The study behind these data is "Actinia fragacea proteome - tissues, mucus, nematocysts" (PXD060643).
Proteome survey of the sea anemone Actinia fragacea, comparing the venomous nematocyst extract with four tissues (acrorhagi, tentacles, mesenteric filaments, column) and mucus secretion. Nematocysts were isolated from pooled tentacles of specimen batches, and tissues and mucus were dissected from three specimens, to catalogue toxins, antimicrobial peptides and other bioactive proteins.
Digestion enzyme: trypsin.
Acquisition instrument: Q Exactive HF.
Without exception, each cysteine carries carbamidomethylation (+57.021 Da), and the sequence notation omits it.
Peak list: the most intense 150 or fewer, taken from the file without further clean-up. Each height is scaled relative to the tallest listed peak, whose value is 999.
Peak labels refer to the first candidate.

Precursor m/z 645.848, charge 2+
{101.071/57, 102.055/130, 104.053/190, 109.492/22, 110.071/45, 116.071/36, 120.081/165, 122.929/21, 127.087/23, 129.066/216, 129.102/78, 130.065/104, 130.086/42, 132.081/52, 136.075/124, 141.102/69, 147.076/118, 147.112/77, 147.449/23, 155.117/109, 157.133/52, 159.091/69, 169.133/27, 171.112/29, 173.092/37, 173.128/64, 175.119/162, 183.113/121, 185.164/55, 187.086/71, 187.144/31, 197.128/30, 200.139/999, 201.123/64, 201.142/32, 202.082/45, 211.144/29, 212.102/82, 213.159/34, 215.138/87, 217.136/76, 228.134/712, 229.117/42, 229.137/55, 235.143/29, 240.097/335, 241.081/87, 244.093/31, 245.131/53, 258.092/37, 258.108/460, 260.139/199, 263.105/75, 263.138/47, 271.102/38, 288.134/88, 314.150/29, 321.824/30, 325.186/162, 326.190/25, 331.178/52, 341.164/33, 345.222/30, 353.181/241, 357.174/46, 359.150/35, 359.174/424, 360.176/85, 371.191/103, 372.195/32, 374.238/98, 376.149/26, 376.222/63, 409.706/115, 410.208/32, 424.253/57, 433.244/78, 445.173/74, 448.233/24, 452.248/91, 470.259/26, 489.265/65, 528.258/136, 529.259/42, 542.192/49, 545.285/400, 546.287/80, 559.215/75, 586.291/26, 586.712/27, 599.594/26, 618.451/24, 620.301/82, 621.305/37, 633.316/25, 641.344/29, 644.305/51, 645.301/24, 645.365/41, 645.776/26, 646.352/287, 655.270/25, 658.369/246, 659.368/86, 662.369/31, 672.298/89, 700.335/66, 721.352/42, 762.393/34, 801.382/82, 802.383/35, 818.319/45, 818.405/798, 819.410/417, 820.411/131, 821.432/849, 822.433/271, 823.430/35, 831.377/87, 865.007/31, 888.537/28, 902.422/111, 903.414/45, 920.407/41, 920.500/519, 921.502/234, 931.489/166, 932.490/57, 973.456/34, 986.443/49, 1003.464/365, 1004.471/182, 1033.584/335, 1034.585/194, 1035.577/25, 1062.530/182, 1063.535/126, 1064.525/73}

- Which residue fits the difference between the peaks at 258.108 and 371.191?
  A difference of 113.083 is observed; it matches leucine or isoleucine (L/I), residue mass 113.084.

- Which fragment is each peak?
  821.432 y6
920.500 y7
258.108 b2
545.285 y4
240.097 b2-H2O
1033.584 y8
822.433 y6 iso1
658.369 y5
353.181 b3-H2O
921.502 y7 iso1
1034.585 y8 iso1
175.119 y1
528.258 y4-NH3
102.055 a1
136.075 Y immonium
371.191 b3
452.248 b4-H2O
241.081 b2-NH3
659.368 y5 iso1
546.287 y4 iso1
376.222 int(IVY)
101.071 Q immonium
529.259 y4-NH3 iso1
823.430 y6 iso2
372.195 b3 iso1
641.344 y5-NH3
470.259 b4
633.316 b5
448.233 y3

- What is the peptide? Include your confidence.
  EQIVYLPCIR (firm)

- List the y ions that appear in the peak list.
  y1, y3, y4, y5, y6, y7 and y8.

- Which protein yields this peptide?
  Methanethiol oxidase (LOC116301526, A0A6P8IIG1, Actinia tenebrosa), residues 32 to 41.

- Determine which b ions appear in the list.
  b2, b3, b4 and b5.